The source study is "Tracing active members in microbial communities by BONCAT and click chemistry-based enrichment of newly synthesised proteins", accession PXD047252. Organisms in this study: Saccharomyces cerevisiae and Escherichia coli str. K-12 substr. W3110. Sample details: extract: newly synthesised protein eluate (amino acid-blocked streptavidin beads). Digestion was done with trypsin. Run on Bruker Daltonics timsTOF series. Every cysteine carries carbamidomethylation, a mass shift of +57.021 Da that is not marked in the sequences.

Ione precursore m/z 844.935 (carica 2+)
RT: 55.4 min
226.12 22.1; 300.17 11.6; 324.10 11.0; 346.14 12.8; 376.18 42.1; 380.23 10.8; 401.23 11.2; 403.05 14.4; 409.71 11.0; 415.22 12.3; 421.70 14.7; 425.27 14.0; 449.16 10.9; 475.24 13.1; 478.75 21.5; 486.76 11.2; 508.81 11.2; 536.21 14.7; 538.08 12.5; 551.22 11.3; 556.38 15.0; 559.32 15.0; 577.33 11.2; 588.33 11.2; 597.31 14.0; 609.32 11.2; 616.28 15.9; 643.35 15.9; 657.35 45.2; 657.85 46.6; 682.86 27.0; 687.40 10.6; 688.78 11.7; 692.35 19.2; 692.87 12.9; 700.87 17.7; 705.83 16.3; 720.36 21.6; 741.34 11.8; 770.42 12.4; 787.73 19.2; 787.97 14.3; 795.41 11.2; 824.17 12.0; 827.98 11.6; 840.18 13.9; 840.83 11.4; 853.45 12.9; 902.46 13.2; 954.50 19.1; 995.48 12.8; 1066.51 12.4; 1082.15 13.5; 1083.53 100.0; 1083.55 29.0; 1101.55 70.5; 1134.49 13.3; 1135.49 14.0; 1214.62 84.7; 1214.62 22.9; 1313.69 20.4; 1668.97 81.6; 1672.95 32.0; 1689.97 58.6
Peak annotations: y5 at 376.18, y6 at 475.24, y7 at 588.33, b10 at 1101.55, b11 at 1214.62, b12 at 1313.69, b7-NH3 at 741.34, b8-H2O at 853.45, b9-H2O at 954.50, b10-H2O at 1083.53
Peptide matches: {"QASITQELTEIVSGAAA": "60%"}